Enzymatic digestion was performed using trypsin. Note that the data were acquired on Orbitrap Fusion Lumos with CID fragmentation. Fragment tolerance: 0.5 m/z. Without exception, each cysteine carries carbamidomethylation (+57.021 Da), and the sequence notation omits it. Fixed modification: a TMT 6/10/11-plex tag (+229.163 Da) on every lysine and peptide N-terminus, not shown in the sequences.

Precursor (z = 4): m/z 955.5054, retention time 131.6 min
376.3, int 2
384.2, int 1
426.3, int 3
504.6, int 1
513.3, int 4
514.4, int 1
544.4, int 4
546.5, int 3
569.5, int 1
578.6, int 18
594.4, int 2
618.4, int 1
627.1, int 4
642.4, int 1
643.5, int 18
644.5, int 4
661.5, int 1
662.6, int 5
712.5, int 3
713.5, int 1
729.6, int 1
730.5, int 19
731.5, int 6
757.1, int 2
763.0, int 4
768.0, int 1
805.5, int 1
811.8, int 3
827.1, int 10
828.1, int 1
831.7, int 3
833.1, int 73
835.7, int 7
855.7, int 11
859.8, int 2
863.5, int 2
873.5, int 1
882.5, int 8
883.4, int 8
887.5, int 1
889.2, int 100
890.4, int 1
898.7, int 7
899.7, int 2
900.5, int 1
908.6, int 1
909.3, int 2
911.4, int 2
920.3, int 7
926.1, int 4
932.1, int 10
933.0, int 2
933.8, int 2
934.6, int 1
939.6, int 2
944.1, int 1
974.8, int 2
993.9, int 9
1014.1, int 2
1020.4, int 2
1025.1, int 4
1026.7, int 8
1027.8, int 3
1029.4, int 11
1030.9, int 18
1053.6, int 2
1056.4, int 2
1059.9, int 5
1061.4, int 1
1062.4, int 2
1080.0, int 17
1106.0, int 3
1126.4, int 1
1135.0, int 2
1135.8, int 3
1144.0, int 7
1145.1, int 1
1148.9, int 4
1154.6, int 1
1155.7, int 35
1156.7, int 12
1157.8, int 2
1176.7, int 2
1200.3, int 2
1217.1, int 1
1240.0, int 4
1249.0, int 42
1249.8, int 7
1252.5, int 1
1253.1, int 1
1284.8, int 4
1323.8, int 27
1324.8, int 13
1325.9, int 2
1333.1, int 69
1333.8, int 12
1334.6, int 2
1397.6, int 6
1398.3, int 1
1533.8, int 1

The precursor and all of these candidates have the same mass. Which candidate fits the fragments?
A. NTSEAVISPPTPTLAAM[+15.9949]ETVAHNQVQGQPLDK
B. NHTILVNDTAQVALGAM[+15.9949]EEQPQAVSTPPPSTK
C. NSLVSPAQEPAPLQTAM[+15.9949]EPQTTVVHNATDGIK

Option: C; peptide: NSLVSPAQEPAPLQTAM[+15.9949]EPQTTVVHNATDGIK. Matched b and y ions: 9 for A, 7 for B and 32 for C.

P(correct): 0.99
Interpreted peaks: 376.3 y1, 544.4 b3, 546.5 y3, 578.6 b9++, 643.5 b4, 712.5 b5-H2O, 713.5 b5-H2O isotope, 730.5 b5, 731.5 b5 isotope, 833.1 y21+++, 855.7 y14++, 889.2 y23+++, 898.7 b7, 899.7 b7 isotope, 932.1 y24+++, 993.9 y16++, 1026.7 b8, 1027.8 b8 isotope, 1029.4 y17++, 1030.9 y27+++, 1080.0 y18++, 1155.7 b9, 1156.7 b9 isotope, 1249.0 y21++, 1323.8 b11, 1324.8 b11 isotope, 1333.1 y23++